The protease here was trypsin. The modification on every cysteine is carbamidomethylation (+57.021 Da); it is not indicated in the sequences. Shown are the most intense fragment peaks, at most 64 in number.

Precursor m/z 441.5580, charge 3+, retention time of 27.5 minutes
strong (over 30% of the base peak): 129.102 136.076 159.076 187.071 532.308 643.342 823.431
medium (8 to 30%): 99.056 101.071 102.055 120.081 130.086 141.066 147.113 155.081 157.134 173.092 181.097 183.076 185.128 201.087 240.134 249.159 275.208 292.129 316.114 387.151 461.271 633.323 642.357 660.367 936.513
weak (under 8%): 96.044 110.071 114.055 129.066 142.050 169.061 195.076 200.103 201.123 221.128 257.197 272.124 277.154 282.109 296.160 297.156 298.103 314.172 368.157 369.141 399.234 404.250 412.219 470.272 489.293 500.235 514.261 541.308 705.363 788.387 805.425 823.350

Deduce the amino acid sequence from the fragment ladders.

The precursor appears at m/z 441.5580 with charge 3+; its neutral mass is 1321.652 Da.

y ions read from the C-terminal end; the starting point is water plus a proton (19.018):
y1 147.113: +128.095 = K
y2 275.208: +128.095 = K
y3 404.250: +129.042 = E
y4 461.271: +57.021 = G
y5 532.308: +71.037 = A
y6 660.367: +128.059 = Q
y7 823.431: +163.064 = Y
y8 936.513: +113.082 = L/I
Delta mass, final y ion to intact peptide (MH+): 386.15 = an unread stretch

From the N-terminus, the b series, with one proton (1.007) as its origin:
b 187.071: +186.064 = possibly W, or A + D, or E + G (order not shown)
b 316.114: +129.043 = E
b 387.151: +71.037 = A
b 500.235: +113.084 = L/I

What the steps support is <186.064>EALYQAGEKK; they leave the rest open. L stands for leucine or isoleucine, which have the same mass.

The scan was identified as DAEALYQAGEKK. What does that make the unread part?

186.064 = DA (calculated 186.064)
Calculated mass 1321.651 Da; observed 1321.652 Da.

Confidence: confident, 99%
Fragment ions: imm(Q) = 101.071; imm(E) = 102.055; internal-AG = 129.066; y1-18 = 129.102; y1-17 = 130.086; imm(Y) = 136.076; y1 = 147.113; internal-AL-28 = 157.134; a2 = 159.076; b2-18 = 169.061; internal-AE-28 = 173.092; internal-AE-18 = 183.076; internal-AL = 185.128; b2 = 187.071; internal-QA = 200.103; internal-AE = 201.087; internal-LY-28 = 249.159; y2-18 = 257.197; internal-AEA = 272.124; y2 = 275.208; internal-LY = 277.154; internal-YQ = 292.129; internal-EAL-18 = 296.160; b3-18 = 298.103; internal-EAL = 314.172; b3 = 316.114; b4-18 = 369.141; b4 = 387.151; y3 = 404.250; y7(2+) = 412.219; y4 = 461.271; b5 = 500.235; y5 = 532.308; y6-18 = 642.357; y6-17 = 643.342; y6 = 660.367; y7-18 = 805.425; y7 = 823.431; y8 = 936.513
Likely co-fragmented peptide: LREAAENNLQITEHK, 4+, precursor 442.24. Ions: b3 = 399.234; b4 = 470.272; y4 = 514.261; b5 = 541.308